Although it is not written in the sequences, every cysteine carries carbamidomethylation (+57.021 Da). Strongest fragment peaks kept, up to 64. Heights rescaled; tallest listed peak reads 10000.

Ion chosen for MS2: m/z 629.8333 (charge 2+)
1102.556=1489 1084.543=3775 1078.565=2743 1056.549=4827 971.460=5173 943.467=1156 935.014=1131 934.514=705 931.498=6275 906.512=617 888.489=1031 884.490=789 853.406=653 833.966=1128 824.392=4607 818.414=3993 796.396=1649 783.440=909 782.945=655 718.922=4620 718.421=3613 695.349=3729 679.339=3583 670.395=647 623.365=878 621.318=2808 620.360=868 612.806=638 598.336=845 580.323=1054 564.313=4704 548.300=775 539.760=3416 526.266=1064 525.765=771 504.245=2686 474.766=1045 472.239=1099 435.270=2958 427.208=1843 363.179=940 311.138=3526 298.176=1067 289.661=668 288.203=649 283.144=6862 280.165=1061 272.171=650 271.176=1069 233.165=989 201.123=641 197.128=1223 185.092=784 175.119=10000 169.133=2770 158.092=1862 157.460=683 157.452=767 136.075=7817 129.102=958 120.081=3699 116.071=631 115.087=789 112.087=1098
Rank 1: YFIRDEFLR (99%)
Elemental formula: C60H87N15O15 | Monoisotopic mass: 1257.6506 Da | Explained intensity: 66% | Bonds covered: 7 of 8 | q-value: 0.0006 | From protein: Guanine nucleotide-binding protein G(s) subunit alpha isoforms short (GNAS, P63092) | Organism: Homo sapiens | Neutral mass: 1257.652 Da | Residues the ladder does not order: I3-R4
Labelled peaks: 175.119 -> y_1, 136.075 -> imm. Y, 283.144 -> a_2, 931.498 -> y_7-NH3, 971.460 -> b_7, 1056.549 -> a_8, 564.313 -> y_4, 824.392 -> b_6, 818.414 -> y_6-NH3, 1084.543 -> b_8, 695.349 -> b_5, 120.081 -> imm. F, 679.339 -> y_5, 311.138 -> b_2, 435.270 -> y_3, 621.318 -> parent-NH3 2+, 1078.565 -> y_8-NH3, 158.092 -> y_1-NH3, 796.396 -> a_6, 943.467 -> a_7, 112.087 -> imm. R-NH3, 271.176 -> y_2-NH3, 580.323 -> b_4, 474.766 -> y_7 2+, 548.300 -> y_8 2+, 288.203 -> y_2

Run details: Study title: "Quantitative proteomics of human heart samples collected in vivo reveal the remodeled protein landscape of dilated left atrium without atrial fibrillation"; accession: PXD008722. The sample was taken from Homo sapiens. Sample conditions: material: right atrium biopsy; clinical group: mitral valve regurgitation; fraction: 4. The peptides result from digestion with trypsin. The spectra come from Q Exactive, and fragmentation was by HCD.